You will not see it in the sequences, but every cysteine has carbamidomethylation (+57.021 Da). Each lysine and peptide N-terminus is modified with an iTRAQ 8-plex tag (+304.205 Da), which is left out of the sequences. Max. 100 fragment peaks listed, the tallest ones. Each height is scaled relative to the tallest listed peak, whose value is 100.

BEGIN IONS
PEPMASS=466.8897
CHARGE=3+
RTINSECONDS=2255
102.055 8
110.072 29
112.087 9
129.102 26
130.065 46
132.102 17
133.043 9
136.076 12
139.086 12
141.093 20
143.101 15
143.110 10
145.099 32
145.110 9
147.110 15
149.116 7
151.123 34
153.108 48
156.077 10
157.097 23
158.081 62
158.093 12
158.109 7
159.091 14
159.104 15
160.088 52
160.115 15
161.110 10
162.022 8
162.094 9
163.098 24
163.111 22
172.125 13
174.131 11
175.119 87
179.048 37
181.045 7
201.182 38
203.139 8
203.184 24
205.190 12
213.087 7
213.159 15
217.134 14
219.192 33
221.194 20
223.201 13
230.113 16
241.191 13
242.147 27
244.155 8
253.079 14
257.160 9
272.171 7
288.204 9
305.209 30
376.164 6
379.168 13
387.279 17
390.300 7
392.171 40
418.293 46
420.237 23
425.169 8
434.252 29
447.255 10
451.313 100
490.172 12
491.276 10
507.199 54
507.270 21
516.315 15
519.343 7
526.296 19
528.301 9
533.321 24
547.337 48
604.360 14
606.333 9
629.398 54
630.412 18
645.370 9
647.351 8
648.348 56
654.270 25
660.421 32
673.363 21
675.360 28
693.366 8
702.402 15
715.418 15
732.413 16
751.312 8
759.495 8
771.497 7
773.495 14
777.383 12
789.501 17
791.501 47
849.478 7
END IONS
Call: LDDPFN(deam)GCR
Match probability: 99%
PTMs: deamidation on N6; Elemental formula: C52[13C]7H91N16[15N]O20S; Calculated monoisotopic mass: 1397.6552 Da; Bonds covered: 7 of 8; Protein match: Putative hemocytin (C7M84_019118, A0A3R7P7D5); Position in protein: 3175-3183; Protein's organism: Penaeus vannamei; Precursor neutral mass: 1397.647 Da
Identified fragments: R-NH3 immonium at 112.09, C(cam) immonium at 133.04, y1-NH3 at 158.09, y1 at 175.12, y6 2+ at 376.16, a1 at 390.30, y3 at 392.17, b1 at 418.29, y7-NH3 2+ at 425.17, y4-NH3 at 490.17, y4 at 507.20, b2 at 533.32, b3 at 648.35, y5 at 654.27, y6 at 751.31

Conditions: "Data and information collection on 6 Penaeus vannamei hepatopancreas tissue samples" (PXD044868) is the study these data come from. Organism of origin: Penaeus vannamei. Peptides were produced with trypsin as the protease. The data come from Q Exactive HF.